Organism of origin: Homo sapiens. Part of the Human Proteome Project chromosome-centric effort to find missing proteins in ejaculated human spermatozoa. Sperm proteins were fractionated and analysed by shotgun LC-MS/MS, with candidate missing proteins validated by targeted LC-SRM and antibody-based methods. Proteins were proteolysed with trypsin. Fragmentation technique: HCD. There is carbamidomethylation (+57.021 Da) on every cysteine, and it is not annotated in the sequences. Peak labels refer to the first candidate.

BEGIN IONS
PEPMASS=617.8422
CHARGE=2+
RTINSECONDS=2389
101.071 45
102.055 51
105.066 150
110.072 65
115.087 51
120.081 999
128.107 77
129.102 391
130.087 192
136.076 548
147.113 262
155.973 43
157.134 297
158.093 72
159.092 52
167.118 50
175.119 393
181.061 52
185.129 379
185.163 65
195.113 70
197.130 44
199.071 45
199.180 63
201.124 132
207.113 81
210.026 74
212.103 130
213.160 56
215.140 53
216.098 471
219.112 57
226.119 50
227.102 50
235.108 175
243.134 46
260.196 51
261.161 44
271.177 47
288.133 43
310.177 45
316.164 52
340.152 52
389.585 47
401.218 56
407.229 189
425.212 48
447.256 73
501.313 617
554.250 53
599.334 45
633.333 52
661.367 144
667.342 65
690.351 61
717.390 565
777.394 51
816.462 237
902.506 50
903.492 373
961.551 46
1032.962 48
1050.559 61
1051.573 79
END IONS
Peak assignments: 175.119: y1, 501.313: y4, 717.390: y6, 816.462: y7, 903.492: y8, 1050.559: y9, 185.129: b2, 158.093: y1-NH3, 271.177: y2-NH3, 167.118: b2-H2O, 401.218: b4-H2O, 157.134: a2, 185.163: internal VI-CO, 201.124: internal VT, 207.113: internal FS-CO, 213.160: internal VI, 219.112: internal AF, 235.108: internal FS, 120.081: F immonium
Suggested sequence: LAFSVTN(+0.98)NVIR [95%]
Elemental formula: C55H91N15O17; Monoisotopic mass: 1233.6717 Da; Error: -1.5 ppm; Matched intensity: 52%; Bond coverage: 6 of 10; Neutral mass: 1233.670 Da; Stretches of unproven order: L1-A2, T6-N7, N8-I10